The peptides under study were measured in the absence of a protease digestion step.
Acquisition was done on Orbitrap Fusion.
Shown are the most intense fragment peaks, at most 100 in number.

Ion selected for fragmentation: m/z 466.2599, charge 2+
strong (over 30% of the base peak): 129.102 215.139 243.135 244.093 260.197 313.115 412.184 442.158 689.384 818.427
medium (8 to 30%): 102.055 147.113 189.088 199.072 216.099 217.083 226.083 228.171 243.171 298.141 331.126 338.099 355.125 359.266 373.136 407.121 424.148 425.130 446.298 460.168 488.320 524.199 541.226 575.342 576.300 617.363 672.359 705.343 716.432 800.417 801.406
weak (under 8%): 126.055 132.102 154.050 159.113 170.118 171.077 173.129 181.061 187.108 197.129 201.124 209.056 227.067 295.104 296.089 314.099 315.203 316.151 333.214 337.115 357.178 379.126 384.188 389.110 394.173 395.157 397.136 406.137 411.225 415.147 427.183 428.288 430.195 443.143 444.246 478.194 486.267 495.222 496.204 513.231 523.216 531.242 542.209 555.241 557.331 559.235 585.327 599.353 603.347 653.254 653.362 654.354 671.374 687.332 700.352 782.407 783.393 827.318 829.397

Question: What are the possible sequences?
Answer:
  IENESVKI (99%)

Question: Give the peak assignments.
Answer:
  102.055 E immonium
  132.102 y1
  215.139 a2
  243.135 b2
  243.171 y2-NH3
  260.197 y2
  298.141 ESV-H2O internal
  313.115 NES-H2O internal
  315.203 SVK internal
  316.151 ESV internal
  331.126 NES internal
  355.125 ENE-H2O internal
  357.178 b3
  359.266 y3
  373.136 ENE internal
  428.288 y4-H2O
  430.195 NESV internal
  444.246 ESVK internal
  446.298 y4
  460.168 ENES internal
  555.241 b5-H2O
  557.331 y5-H2O
  575.342 y5
  671.374 y6-H2O
  672.359 y6-NH3
  689.384 y6
  782.407 b7-H2O
  783.393 b7-NH3
  800.417 b7
  801.406 y7-NH3
  818.427 y7

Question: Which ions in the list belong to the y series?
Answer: y1, y2, y3, y4, y5, y6 and y7.

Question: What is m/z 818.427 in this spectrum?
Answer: What appears at m/z 818.427 is y7, namely the last 7 residues (ENESVKI), charge 1+.

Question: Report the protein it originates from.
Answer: Elongator complex protein 2 (ELP2, Q6IA86), residues 262 to 269.